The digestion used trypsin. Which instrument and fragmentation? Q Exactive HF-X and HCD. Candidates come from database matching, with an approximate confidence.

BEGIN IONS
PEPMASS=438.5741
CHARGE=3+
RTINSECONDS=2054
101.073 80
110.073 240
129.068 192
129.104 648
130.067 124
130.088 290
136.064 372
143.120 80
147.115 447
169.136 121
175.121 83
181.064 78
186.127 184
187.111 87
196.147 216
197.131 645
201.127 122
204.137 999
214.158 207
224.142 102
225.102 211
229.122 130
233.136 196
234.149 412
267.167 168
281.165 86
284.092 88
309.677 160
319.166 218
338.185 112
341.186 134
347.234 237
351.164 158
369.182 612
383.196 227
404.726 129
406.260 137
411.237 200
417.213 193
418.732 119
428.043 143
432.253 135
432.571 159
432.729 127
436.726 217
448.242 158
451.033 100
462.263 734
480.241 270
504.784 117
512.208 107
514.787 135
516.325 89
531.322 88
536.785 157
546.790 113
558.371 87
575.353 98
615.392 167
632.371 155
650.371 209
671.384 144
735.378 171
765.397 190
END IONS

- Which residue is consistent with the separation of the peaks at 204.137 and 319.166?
  The interval measures 115.029 and matches aspartate (D), residue mass 115.027.

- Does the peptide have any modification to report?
  Yes, the peptide carries oxidation on M7.

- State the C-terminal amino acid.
  The residue is lysine (K).

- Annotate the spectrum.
  147.12: y(1) +K, 204.14: y(2) +G, 319.17: y(3) +D, 432.25: y(4) +L, 531.32: y(5) +V, 735.38: y(7) +GM[Oxidation], 436.73: y(8)^2 +H, 480.24: y(9)^2 +S, 536.79: y(10)^2 +L, 129.10: y(1)-18, 130.09: y(1)-17, 186.13: y(2)-18, 187.11: y(2)-17, 671.38: y(7)-64, 404.73: y(8)-64^2, 448.24: y(9)-64^2, 504.78: y(10)-64^2, 224.14: b(2)-18, 281.17: b(5)-18^2, 309.68: b(6)-18^2, 383.20: b(7)-18^2, 432.73: b(8)-18^2, 546.79: b(10)-18^2, 101.07: a(1), 214.16: a(2), 432.57: precursor-18^3, 338.19: internal LSH, 110.07: H immonium

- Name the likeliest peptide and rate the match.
  QILSHGM[Oxidation]VLDGK, 99%

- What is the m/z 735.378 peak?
  Identity of m/z 735.378: y(7) - the last 7 residues (GMVLDGK), charge 1+.